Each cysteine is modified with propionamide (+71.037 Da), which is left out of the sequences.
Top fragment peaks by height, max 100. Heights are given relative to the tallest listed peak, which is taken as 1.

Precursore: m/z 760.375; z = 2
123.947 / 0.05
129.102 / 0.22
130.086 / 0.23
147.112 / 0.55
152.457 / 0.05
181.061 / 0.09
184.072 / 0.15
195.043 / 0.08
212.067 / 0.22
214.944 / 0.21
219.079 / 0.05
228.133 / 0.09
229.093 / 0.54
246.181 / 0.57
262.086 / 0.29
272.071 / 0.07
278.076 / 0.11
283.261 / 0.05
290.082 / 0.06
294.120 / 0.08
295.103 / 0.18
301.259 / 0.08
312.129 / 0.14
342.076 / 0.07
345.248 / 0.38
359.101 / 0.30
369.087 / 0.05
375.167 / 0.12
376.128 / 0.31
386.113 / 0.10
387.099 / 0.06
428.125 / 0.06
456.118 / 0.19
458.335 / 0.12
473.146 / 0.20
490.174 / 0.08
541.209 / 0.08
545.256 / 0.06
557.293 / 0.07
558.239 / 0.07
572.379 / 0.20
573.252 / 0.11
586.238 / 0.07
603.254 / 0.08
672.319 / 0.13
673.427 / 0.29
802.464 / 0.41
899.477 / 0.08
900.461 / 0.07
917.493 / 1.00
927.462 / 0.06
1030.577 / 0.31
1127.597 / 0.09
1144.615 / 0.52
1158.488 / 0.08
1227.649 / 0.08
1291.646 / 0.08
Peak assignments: 147.112 y1 +K | 246.181 y2 +V | 345.248 y3 +V | 458.335 y4 +L | 572.379 y5 +N | 673.427 y6 +T | 802.464 y7 +E | 917.493 y8 +D | 1030.577 y9 +L | 1144.615 y10 +N | 1291.646 y11 +M(ox) | 229.093 b2 +NN | 376.128 b3 +M(ox) | 490.174 b4 +N | 603.254 b5 +L | 129.102 y1-H2O | 130.086 y1-NH3 | 899.477 y8-H2O | 900.461 y8-NH3 | 1127.597 y10-NH3 | 1227.649 y11-CH4SO | 212.067 b2-NH3 | 312.129 b3-CH4SO | 359.101 b3-NH3 | 473.146 b4-NH3 | 228.133 internal NL | 262.086 internal NM(ox) | 375.167 internal M(ox)NL
Peptide call: NNM(ox)NLDETNLVVK
Certainty: almost certain
PTMs: oxidation on M3
Formula: C62H106N18O24S
Cleavages seen: 11 of 12
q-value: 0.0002

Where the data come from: Viral lysates: SDS lysis, SDS-PAGE and in-gel trypsin digestion, 60 min gradient. Cells: SDS lysis, bead beating and sonication, S-Trap in-solution trypsin digestion, 120 min gradient. Nano-LC-MS/MS on Q Exactive Plus or HF, positive mode, data-dependent HCD. The sample: method: Q Exactive HF. Proteolytic enzyme: trypsin. Note that fragmentation was by HCD.